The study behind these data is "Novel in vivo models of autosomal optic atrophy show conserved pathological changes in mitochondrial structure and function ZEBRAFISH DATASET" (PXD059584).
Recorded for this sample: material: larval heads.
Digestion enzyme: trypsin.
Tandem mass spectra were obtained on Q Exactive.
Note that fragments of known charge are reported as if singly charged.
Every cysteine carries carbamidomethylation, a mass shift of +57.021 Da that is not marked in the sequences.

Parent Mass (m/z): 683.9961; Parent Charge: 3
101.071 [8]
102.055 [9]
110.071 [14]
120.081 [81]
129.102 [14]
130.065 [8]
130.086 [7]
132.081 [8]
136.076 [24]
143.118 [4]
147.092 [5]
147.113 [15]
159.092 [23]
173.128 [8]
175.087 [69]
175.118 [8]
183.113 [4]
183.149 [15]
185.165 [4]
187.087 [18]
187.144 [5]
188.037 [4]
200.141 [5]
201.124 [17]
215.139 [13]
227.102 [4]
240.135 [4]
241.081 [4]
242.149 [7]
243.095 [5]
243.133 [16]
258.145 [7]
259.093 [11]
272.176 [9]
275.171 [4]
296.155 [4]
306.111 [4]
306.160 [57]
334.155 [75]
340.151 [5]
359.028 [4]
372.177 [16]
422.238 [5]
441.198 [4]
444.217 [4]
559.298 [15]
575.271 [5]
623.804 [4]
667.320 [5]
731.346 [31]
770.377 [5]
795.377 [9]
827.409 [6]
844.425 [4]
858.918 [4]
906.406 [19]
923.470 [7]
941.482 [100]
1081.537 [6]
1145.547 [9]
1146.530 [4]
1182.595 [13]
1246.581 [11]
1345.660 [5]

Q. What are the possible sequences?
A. FWIEEVTGM(+15.99)PIGDHFQK, probability 0.99

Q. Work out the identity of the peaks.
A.
147.11 y(1) +K
275.17 y(2) +Q
422.24 y(3) +F
559.30 y(4) +H
731.35 y(6) +GD
844.43 y(7) +I
941.48 y(8) +P
1145.55 y(10) +GM(+15.99)
1246.58 y(11) +T
623.80 y(11)++
1345.66 y(12) +V
858.92 y(15)++ +IEE
334.16 b(2) +FW
129.10 y(1)-H2O
130.09 y(1)-NH3
258.15 y(2)-NH3
827.41 y(7)-NH3
923.47 y(8)-H2O
1081.54 y(10)-CH4SO
1182.60 y(11)-CH4SO
306.16 a(2)
173.13 internal VT-CO
183.11 internal VT-H2O
201.12 internal VT
215.14 internal IE-CO
241.08 internal EE-H2O
243.13 internal IE
259.09 internal EE
306.11 internal TGM(+15.99)
372.18 internal IEE
667.32 internal PIGDHF
101.07 Q immonium
102.06 E immonium
110.07 H immonium
120.08 F immonium
159.09 W immonium

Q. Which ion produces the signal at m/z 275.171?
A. mz=275.171; ion=y(2); description=the last 2 residues (QK), charge 1+